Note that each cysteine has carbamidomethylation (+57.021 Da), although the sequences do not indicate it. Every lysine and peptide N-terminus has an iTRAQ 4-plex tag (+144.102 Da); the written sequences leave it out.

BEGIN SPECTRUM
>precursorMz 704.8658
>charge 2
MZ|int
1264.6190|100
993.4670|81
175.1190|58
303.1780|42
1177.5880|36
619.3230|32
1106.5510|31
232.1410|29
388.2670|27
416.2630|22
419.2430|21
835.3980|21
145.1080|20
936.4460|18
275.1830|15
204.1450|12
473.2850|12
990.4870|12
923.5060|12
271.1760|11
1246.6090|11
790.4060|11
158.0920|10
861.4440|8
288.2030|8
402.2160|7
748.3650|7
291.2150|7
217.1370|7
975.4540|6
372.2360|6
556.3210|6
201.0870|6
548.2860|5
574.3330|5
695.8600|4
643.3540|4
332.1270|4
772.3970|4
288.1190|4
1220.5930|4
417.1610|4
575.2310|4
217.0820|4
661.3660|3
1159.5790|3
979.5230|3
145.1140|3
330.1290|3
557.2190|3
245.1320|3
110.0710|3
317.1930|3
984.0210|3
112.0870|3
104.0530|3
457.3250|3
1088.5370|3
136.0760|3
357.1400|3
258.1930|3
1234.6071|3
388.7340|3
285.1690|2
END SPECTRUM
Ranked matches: {"SALGTSEAEMLR": "very strong"}
Modifications: only the fixed ones
Elemental formula: C55[13C]3H101N16[15N]O21S
Monoisotopic mass: 1407.7150 Da
Share of listed intensity explained: 79%
Bonds covered: 11 of 11
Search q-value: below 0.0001
Order not shown by the fragments: none
Fragment assignments: 104.05 imm M; 112.09 imm R-NH3; 145.11 intact tag; 158.09 y1-NH3; 175.12 y1; 201.09 internal EA; 204.15 a1; 217.08 internal SE; 217.14 internal ML-CO; 232.14 b1; 245.13 internal ML; 271.18 y2-NH3; 275.18 a2; 285.17 b2-H2O; 288.12 internal SEA; 288.20 y2; 303.18 b2; 330.13 internal EAE; 332.13 internal AEM; 388.27 a3; 402.22 y3-NH3; 416.26 b3; 417.16 internal SEAE; 419.24 y3; 473.29 b4; 548.29 y4; 556.32 b5-H2O; 574.33 b5; 619.32 y5; 643.35 b6-H2O; 661.37 b6; 695.86 parent-H2O²⁺; 748.37 y6; 772.40 b7-H2O; 790.41 b7; 835.40 y7; 861.44 b8; 936.45 y8; 975.45 y9-H2O; 990.49 b9; 993.47 y9; 1088.54 y10-H2O; 1106.55 y10; 1159.58 y11-H2O; 1177.59 y11; 1234.61 b11

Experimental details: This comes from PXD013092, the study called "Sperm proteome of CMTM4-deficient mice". Origin (species): Mus musculus. Sample details: material: sperm; itraq mix: Cmtm4 knockout and wild type. Proteins were digested with trypsin. Mass spectrometer: Q Exactive.